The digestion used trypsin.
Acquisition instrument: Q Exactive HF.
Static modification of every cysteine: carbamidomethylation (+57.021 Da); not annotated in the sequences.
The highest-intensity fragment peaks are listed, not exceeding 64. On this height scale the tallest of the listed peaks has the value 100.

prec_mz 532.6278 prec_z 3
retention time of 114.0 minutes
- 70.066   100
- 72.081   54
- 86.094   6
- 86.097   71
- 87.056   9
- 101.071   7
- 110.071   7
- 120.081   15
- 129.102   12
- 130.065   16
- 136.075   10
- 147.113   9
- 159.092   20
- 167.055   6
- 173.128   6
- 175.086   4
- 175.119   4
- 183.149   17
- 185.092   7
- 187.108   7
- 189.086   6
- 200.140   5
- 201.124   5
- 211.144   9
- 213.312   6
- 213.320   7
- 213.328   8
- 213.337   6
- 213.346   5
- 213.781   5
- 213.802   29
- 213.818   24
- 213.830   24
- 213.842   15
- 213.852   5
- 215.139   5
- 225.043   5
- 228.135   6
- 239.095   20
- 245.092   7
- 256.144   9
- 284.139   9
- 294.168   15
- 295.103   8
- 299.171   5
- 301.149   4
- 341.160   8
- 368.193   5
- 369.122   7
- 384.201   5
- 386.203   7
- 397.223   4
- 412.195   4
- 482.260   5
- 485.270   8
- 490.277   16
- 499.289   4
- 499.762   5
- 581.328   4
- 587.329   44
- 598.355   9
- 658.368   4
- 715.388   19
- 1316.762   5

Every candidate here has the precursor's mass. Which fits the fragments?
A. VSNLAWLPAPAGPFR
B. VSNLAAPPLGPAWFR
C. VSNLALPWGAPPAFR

VSNLALPWGAPPAFR, choice C. How many b and y ions match? 5 for A, 4 for B and 11 for C.

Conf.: 0.99
Annotated peaks: [(70.066, "imm P"), (72.081, "imm V"), (86.097, "imm L/I"), (87.056, "imm N"), (120.081, "imm F"), (159.092, "imm W"), (175.119, "y(1)"), (183.149, "int(LP-CO)"), (187.108, "b(2)"), (200.140, "int(NL-CO)"), (211.144, "int(LP)"), (228.135, "int(NL)"), (256.144, "int(PW-CO)"), (284.139, "int(PW)"), (294.168, "y(5) 2+"), (299.171, "int(NLA)"), (301.149, "b(3)"), (341.160, "int(PWG)"), (386.203, "int(SNLA)"), (397.223, "int(LPW)"), (412.195, "int(PWGA)"), (485.270, "b(5)"), (490.277, "y(4)"), (499.762, "y(9) 2+"), (581.328, "b(6)-NH3"), (587.329, "y(5)"), (598.355, "b(6)"), (658.368, "y(6)"), (715.388, "y(7)")]